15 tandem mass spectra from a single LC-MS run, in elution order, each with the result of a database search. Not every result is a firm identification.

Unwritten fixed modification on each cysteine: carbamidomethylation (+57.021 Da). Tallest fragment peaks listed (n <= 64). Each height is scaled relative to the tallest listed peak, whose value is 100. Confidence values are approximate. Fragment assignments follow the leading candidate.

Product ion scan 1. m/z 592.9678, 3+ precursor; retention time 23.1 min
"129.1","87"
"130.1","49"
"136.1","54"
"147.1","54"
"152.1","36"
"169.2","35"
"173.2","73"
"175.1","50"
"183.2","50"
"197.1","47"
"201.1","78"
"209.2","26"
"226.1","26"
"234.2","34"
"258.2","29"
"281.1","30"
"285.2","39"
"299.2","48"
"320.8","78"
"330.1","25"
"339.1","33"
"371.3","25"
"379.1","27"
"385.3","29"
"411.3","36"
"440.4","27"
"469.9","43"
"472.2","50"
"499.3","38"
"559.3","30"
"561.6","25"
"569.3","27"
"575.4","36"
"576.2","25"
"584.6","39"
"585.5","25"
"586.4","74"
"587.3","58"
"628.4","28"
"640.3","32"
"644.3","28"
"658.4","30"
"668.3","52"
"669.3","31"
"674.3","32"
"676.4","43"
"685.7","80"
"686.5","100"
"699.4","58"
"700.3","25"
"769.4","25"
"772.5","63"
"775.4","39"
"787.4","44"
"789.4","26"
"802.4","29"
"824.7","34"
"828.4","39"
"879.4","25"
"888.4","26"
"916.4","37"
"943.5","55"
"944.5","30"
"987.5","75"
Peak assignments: y1-H2O at 129.1; y1 at 147.1; y2 at 234.2; b5(2+) at 285.2; b7(2+) at 385.3; y7(2+) at 440.4; b4 at 472.2; b5 at 569.3; y11-H2O(2+) at 644.3; b6 at 668.3; b7 at 769.4; b13(2+) at 772.5; y7 at 879.4
Proposed peptide: GEREPVTEAERVW[Trp->Kynurenin]SK, likely

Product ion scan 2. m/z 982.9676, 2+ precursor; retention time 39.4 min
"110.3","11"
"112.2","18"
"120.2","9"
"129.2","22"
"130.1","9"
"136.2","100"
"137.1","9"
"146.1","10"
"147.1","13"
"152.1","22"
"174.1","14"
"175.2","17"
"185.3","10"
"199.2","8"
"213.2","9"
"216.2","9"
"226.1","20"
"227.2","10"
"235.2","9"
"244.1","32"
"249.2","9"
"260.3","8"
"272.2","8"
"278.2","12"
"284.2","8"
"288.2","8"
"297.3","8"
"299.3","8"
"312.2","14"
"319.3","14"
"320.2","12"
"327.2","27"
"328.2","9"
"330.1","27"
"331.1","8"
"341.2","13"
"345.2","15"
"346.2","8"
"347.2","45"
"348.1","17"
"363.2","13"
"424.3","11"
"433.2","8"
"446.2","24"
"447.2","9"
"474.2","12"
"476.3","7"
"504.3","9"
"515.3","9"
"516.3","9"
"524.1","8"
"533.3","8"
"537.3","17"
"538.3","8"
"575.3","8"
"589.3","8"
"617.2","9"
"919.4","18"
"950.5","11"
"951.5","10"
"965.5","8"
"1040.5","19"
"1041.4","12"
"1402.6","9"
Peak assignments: Imm-F at 120.2; Imm-Y at 136.2; y1 at 147.1; a2 at 216.2; b2-H2O at 226.1; b2 at 244.1; y2-H2O at 319.3; b3-H2O at 327.2; b3 at 345.2; y3 at 424.3; b4-H2O at 474.2; y4 at 537.3; y4 M+1 at 538.3; y9(2+) at 589.3; y8 at 1040.5; y8 M+1 at 1041.4; y11 at 1402.6
Proposed peptide: NETFAPQHPDQYLSW[Trp->Kynurenin]K, very likely
Chemical formula: C89H125N23O28
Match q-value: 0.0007

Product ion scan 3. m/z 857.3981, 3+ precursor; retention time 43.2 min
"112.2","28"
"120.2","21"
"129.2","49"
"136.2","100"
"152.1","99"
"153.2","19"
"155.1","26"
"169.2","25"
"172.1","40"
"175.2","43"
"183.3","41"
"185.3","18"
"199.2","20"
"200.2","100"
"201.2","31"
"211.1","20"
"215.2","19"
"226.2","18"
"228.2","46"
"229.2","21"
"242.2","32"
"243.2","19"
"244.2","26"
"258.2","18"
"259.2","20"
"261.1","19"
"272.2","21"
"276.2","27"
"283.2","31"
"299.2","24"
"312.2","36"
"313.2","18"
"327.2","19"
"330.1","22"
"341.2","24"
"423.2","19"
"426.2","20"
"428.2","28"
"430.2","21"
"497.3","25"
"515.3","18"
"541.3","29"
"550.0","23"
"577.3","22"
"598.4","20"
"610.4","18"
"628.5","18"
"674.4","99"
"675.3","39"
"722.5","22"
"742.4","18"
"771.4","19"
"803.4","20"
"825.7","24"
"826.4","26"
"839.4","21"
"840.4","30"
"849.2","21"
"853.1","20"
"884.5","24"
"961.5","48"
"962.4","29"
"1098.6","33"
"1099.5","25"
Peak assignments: Imm-F at 120.2; Imm-Y at 136.2; y1 at 175.2; a2 at 200.2; b2-NH3 at 211.1; y2-NH3 at 215.2; b2 at 228.2; b4-H2O at 426.2; y10(2+) at 550.0; y5 at 577.3; y6 at 674.4; y6 M+1 at 675.3; y14(2+) at 771.4; y7 at 803.4; y15(2+) at 853.1; b15(2+) at 884.5; y9 at 961.5; y9 M+1 at 962.4; y10 at 1098.6; y10 M+1 at 1099.5
Proposed peptide: NLSEM[Oxidation]QFYVTQN[Deamidated]HGTEPPFTGR, long shot; alternatively NLSEM[Oxidation]QFYVTQNHGTEPPFTGR selected as M+1, long shot; alternatively NLSEM[Oxidation]QFYVTQ[Deamidated]NHGTEPPFTGR, long shot

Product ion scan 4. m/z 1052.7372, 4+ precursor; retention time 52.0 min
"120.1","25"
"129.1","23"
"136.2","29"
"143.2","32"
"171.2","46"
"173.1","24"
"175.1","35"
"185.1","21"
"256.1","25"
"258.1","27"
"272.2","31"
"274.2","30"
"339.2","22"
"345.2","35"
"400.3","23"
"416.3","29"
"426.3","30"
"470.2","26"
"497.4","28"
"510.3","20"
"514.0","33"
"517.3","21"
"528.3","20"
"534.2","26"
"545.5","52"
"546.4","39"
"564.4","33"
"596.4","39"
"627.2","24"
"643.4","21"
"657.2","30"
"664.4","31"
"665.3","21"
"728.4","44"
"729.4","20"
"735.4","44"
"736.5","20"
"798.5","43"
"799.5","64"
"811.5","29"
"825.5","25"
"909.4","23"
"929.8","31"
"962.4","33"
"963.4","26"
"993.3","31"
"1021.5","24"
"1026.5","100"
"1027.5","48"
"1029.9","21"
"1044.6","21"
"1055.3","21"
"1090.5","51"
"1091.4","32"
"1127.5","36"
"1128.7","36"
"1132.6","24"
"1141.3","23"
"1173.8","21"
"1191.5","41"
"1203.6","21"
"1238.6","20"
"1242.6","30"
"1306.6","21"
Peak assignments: Imm-F at 120.1; Imm-Y at 136.2; y1 at 175.1; y2-H2O at 256.1; b2 at 258.1; y2 at 274.2; b4 at 470.2; b10(2+) at 596.4; y18(3+) at 735.4; b9-H2O at 1026.5; b9-H2O M+1 at 1027.5; b9 or b26(3+) at 1044.6; b10 at 1191.5
Proposed peptide: KEPDLDCADFPQMLIETMWGMKYIAM[Oxidation]DSILEEDVR selected as M+2, long shot; alternatively KEPDLDCADFPQMLIETM[Oxidation]WGMKYIAMDSILEEDVR selected as M+2, long shot; alternatively KEPDLDCADFPQM[Oxidation]LIETMWGMKYIAMDSILEEDVR selected as M+2, long shot; alternatively KEPDLDCADFPQMLIETMWGM[Oxidation]KYIAMDSILEEDVR selected as M+2, long shot

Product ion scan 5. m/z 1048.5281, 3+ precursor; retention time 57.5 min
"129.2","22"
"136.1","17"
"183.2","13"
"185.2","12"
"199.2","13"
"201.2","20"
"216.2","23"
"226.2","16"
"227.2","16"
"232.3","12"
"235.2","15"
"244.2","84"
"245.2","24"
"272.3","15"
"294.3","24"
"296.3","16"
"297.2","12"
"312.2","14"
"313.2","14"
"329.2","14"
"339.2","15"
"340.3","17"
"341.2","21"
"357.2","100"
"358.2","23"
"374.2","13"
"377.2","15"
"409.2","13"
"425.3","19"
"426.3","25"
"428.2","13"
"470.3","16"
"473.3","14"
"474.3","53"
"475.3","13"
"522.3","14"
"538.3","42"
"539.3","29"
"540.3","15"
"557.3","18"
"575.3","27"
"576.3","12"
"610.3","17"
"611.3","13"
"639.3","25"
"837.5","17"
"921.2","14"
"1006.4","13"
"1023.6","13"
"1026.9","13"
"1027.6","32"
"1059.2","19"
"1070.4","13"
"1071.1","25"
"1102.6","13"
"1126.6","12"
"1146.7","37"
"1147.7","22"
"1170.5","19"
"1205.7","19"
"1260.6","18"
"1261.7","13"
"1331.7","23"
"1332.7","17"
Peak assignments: a2 at 216.2; b2-H2O at 226.2; b2 at 244.2; y2 at 294.3; a3 at 329.2; b3-H2O at 339.2; b3 at 357.2; b3 M+1 at 358.2; b4 at 470.3; y4 at 538.3; b5 at 557.3; y5 at 639.3; b10 at 1027.6; y19(2+) at 1059.2; y20(2+) at 1102.6
Proposed peptide: NELLSLAAQSPNQVTGVRPN[Deamidated]GLEDTPM[Oxidation]FK, likely; alternatively NELLSLAAQSPN[Deamidated]QVTGVRPNGLEDTPM[Oxidation]FK, long shot; alternatively NELLSLAAQSPNQ[Deamidated]VTGVRPNGLEDTPM[Oxidation]FK, long shot

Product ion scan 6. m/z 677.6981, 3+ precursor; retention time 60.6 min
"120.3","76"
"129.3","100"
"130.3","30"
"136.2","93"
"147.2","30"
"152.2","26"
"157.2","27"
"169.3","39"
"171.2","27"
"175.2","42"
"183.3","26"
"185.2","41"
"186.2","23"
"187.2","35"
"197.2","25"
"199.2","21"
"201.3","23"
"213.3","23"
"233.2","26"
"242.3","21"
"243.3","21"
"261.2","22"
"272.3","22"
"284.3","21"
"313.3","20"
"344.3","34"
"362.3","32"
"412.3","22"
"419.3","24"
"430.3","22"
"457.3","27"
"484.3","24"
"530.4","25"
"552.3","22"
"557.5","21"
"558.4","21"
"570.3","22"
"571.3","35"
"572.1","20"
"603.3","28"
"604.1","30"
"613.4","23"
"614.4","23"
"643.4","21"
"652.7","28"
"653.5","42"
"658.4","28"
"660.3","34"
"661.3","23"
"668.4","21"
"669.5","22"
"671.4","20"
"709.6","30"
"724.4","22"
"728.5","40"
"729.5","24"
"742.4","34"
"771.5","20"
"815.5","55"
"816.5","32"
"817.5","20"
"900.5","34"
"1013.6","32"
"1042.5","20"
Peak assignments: Imm-F at 120.3; Imm-Y at 136.2; y1 at 147.2; y4-H2O at 412.3; y4 at 430.3; b9(2+) at 552.3; a5 at 613.4; b11-H2O(2+) at 643.4; b11(2+) at 652.7; y6-H2O at 653.5; y6 at 671.4; b6-H2O at 724.4; y7 at 728.5; y7 M+1 at 729.5; b6 at 742.4; y8 at 815.5; y8 M+1 at 816.5
Proposed peptide: KYDFSTPYTISGIQALVK, very likely
Chemical formula: C95H147N21O28

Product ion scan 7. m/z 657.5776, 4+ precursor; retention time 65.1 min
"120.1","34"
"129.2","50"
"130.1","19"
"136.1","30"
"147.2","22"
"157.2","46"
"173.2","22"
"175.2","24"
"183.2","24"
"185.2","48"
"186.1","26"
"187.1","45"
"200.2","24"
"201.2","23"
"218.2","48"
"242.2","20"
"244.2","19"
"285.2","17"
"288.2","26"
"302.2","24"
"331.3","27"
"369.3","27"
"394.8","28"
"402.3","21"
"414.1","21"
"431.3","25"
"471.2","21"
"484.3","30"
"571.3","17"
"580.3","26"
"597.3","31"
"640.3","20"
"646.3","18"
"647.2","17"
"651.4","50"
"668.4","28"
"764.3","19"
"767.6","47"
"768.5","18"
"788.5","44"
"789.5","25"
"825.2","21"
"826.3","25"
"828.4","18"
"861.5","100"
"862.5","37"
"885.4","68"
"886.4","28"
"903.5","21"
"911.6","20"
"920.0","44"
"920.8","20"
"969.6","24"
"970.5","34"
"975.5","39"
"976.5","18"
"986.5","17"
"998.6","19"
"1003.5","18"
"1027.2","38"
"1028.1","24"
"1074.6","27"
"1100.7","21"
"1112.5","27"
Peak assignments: Imm-F at 120.1; y1-H2O at 129.2; y1 at 147.2; a2 at 157.2; b2 at 185.2; y2-H2O at 200.2; y2 at 218.2; y3 at 331.3; y13(2+) at 767.6; y14(2+) at 825.2; y15(2+) at 920.0; y16(2+) at 969.6; y17(2+) at 1027.2; y18(2+) at 1100.7
Proposed peptide: IAENFDVW[Trp->Kynurenin]DFRLDKDELGEIAK, toss-up

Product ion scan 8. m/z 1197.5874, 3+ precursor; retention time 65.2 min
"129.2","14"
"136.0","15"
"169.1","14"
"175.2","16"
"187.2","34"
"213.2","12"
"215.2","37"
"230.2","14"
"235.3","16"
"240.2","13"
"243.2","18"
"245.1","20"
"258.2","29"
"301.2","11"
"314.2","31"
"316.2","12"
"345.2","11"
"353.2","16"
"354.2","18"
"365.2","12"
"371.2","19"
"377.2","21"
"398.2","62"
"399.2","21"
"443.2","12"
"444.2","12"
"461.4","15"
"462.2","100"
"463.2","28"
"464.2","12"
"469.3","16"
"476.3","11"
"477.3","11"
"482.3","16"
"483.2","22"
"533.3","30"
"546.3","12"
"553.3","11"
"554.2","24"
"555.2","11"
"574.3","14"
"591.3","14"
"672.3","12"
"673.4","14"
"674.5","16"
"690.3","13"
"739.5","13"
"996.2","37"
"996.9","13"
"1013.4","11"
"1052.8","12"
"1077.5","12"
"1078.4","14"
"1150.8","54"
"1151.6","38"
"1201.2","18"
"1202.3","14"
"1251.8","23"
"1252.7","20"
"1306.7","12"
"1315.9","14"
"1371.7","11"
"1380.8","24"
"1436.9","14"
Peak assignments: y1 at 175.2; a2 at 230.2; b2-H2O at 240.2; b2 at 258.2; b3-H2O at 353.2; b3-NH3 at 354.2; b3 at 371.2; b4-H2O at 482.3; b4-NH3 at 483.2; b5-H2O at 553.3; b5-NH3 at 554.2; b5-NH3 M+1 at 555.2; a6 at 690.3; y12(2+) at 739.5; y17(2+) at 996.2; y18(2+) at 1052.8; y9 at 1077.5; y20(2+) at 1150.8; y21(2+) at 1201.2; y22(2+) at 1251.8; b12-NH3 or y24-H2O(2+) at 1371.7; y24(2+) at 1380.8
Proposed peptide: QELEAFIEQ[Deamidated]TTPVLPASEEERDTQPTLSFQR, toss-up; alternatively QELEAFIEQTTPVLPASEEERDTQPTLSFQR selected as M+1, long shot; alternatively QELEAFIEQTTPVLPASEEERDTQPTLSFQ[Deamidated]R, long shot

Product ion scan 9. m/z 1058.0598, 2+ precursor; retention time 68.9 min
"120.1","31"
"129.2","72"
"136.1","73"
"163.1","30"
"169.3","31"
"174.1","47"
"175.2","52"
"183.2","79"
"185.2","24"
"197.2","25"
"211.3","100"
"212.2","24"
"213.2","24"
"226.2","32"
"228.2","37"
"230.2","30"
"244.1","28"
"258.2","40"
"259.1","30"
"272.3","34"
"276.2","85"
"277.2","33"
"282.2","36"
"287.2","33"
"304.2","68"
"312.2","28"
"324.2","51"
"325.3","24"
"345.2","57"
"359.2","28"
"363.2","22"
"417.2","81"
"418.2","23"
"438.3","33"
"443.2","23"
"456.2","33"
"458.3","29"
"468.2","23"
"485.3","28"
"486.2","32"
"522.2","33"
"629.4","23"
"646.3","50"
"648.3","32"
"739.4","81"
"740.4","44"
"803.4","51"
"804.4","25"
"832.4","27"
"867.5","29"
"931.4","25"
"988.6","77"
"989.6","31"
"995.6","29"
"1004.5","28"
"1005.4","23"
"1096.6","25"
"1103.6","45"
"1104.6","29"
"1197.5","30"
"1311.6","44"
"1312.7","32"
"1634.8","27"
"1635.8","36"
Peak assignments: a1 at 163.1; y1 at 175.2; a2 at 276.2; b2 at 304.2; b3 at 417.2; b3 M+1 at 418.2; y4 at 522.2; y7 at 803.4; y7 M+1 at 804.4; y8 at 931.4
Proposed peptide: W[Trp->Kynurenin]LIPLLNTTQQPALAEM[Oxidation]R, toss-up

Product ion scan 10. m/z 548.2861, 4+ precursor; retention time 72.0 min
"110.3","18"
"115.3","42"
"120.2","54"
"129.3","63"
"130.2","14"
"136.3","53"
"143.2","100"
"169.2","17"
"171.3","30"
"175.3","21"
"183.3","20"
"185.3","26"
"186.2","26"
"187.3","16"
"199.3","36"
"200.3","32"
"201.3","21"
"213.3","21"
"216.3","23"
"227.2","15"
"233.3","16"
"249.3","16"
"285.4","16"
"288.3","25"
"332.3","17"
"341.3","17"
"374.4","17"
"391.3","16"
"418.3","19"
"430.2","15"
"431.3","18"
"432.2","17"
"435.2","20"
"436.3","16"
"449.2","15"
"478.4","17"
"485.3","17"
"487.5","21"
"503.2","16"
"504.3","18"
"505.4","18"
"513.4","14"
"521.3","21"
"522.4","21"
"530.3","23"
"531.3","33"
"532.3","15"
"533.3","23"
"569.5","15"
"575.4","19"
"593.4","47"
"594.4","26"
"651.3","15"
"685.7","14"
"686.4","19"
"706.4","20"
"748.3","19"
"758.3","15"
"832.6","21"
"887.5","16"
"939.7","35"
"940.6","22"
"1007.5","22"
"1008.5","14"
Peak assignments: Imm-H at 110.3; Imm-Y at 136.3; b2 at 143.2; y3 at 332.3; y9(2+) or y4-H2O at 504.3; y4 at 522.4; y5 at 593.4; y6 at 706.4; y16(2+) at 939.7; y9 at 1007.5; y9 M+1 at 1008.5
Proposed peptide: AAGLSQYEHLIDDAIAW[Trp->Kynurenin]GKK, very likely
Chemical formula: C98H152N26O31
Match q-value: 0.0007

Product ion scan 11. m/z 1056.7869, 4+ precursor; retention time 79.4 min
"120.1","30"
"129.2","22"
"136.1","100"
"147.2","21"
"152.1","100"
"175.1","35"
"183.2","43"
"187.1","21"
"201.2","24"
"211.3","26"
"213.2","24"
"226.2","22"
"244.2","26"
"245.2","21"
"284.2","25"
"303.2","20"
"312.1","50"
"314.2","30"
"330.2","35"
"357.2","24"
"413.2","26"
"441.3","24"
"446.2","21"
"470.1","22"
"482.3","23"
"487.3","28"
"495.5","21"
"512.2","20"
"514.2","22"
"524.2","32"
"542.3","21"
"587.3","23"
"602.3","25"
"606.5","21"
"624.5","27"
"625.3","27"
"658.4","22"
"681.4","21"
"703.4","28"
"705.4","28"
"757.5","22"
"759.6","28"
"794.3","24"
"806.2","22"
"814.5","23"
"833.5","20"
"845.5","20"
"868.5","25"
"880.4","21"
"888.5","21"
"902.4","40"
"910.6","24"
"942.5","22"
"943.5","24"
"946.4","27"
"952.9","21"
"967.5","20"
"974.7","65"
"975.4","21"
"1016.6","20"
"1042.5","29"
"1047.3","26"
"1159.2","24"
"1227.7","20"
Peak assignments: a1 or y1-H2O at 129.2; Imm-Y at 136.1; y1 at 147.2; y3-NH3 at 314.2; y6(2+) at 330.2; b3 at 357.2; y4 at 446.2; y6 at 658.4; y7 at 757.5; b13(2+) at 759.6; y8-NH3 at 868.5; y9 at 942.5; y12 at 1227.7
Proposed peptide: RISEETHHALTELSTN[Deamidated]AGYPITETLSGSGDLGQVLVDAIK, long shot; alternatively R[Deamidated]ISEETHHALTELSTNAGYPITETLSGSGDLGQVLVDAIK, long shot; alternatively RISEETHHALTELSTNAGYPITETLSGSGDLGQVLVDAIK selected as M+1, long shot; alternatively RISEETHHALTELSTNAGYPITETLSGSGDLGQ[Deamidated]VLVDAIK, long shot

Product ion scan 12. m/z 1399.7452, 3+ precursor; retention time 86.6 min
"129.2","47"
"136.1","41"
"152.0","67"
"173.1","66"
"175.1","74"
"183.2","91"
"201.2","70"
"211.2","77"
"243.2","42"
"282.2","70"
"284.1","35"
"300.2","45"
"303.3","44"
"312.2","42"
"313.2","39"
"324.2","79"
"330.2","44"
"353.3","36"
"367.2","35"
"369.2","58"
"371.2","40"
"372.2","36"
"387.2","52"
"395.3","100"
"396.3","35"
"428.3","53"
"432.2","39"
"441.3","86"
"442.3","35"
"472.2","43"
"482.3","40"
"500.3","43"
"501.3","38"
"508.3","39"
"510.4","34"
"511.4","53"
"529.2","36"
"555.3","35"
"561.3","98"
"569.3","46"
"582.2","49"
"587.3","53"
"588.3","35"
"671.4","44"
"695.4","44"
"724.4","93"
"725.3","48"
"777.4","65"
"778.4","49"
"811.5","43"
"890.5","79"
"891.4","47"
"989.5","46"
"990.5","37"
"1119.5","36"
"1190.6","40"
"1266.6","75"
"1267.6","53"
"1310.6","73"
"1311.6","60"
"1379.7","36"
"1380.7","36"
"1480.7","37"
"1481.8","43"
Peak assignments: Imm-Y at 136.1; a2 at 173.1; y1 at 175.1; y2 at 303.3; b3-H2O at 312.2; b3 at 330.2; b4 at 387.2; y3 at 432.2; b5-H2O at 482.3; b5 at 500.3; y4 at 561.3; b6-H2O at 569.3; b6 at 587.3; y6 at 777.4; y7 at 890.5; y7 M+1 at 891.4; y8 at 989.5; y8 M+1 at 990.5; y22(2+) at 1190.6; y10 at 1267.6; y11 at 1380.7; y12 at 1481.8
Proposed peptide: SLEGLSPTNKPSVPILAIPTTAGTAAEVTIN[Deamidated]YVITDEEKR, long shot; alternatively SLEGLSPTN[Deamidated]KPSVPILAIPTTAGTAAEVTINYVITDEEKR, long shot; alternatively SLEGLSPTNKPSVPILAIPTTAGTAAEVTINYVITDEEKR selected as M+1, long shot

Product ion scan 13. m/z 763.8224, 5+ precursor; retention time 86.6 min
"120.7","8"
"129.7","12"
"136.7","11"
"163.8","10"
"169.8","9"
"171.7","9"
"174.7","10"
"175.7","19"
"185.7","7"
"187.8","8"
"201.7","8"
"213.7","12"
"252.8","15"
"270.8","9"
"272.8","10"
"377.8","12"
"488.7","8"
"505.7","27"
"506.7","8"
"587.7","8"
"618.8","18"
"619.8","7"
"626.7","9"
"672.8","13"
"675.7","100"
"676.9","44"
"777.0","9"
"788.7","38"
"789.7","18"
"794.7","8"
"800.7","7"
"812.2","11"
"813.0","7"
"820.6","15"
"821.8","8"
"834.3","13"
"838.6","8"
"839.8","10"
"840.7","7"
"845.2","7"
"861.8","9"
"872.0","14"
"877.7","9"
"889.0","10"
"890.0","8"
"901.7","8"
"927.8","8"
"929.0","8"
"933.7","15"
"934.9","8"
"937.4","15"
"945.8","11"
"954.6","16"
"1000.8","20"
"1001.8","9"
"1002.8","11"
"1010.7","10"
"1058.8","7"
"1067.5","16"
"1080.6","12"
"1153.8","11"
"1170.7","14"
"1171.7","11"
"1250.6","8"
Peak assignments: -
Proposed peptide: no peptide assigned

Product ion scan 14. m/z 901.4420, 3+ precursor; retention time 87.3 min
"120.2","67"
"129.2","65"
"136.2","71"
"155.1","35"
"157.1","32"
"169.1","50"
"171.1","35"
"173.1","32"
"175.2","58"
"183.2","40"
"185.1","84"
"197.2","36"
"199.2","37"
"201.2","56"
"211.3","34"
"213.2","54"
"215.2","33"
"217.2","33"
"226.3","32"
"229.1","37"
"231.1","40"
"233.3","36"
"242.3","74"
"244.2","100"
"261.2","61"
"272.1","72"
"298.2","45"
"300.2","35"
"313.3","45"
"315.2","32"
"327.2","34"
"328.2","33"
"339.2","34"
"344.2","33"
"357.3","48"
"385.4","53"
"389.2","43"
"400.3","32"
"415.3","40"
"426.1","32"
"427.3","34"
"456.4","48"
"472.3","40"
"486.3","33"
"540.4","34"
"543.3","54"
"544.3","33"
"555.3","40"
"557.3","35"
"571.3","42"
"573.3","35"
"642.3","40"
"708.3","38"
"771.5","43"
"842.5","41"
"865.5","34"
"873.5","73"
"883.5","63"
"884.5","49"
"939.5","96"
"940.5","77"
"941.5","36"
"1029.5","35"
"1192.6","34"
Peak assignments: Imm-F at 120.2; y1 at 175.2; b2 at 244.2; a3 at 313.3; y3 at 389.2; y4 at 486.3; b14(2+) at 771.5; y18(2+) at 1029.5
Proposed peptide: DQPVGFMLLSGQHMDALFIDPDVR selected as M+1, long shot; alternatively VPQTEEELERYYQFRWEMLR, long shot

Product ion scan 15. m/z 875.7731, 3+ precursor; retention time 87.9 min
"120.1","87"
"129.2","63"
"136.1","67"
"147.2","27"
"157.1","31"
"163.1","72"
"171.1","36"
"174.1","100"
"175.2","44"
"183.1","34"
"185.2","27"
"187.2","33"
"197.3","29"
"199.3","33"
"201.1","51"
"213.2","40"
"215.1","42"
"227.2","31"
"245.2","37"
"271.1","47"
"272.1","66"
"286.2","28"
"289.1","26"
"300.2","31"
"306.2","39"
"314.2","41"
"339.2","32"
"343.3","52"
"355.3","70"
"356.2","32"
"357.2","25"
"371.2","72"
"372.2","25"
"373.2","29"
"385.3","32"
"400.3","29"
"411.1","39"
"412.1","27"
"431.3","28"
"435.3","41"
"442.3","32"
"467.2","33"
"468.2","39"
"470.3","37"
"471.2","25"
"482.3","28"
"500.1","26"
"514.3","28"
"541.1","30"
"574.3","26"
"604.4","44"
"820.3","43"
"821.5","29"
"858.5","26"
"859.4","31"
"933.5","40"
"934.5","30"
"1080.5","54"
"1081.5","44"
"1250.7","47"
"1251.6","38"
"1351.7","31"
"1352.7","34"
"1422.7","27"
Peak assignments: Imm-F at 120.1; y1-H2O at 157.1; a2 at 185.2; b2 at 213.2; y4(2+) at 286.2; y2-NH3 at 289.1; y2 at 306.2; b4 at 355.3; y8(2+) at 500.1
Proposed peptide: VIAAGANVVRMNFSHGSPEDHKMR selected as M+2, likely

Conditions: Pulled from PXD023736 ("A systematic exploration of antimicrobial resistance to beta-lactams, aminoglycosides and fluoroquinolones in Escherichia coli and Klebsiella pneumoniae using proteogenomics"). The biological source of the sample is Escherichia coli. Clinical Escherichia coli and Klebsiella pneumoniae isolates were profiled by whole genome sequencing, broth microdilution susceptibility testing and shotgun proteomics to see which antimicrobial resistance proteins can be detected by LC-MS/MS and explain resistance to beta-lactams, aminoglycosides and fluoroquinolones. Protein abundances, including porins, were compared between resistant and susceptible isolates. Enzyme used for proteolysis: trypsin. Fragmentation was carried out by HCD, with Orbitrap Fusion Lumos as the instrument. Fragments were measured at unit resolution, so match them within 0.5 m/z.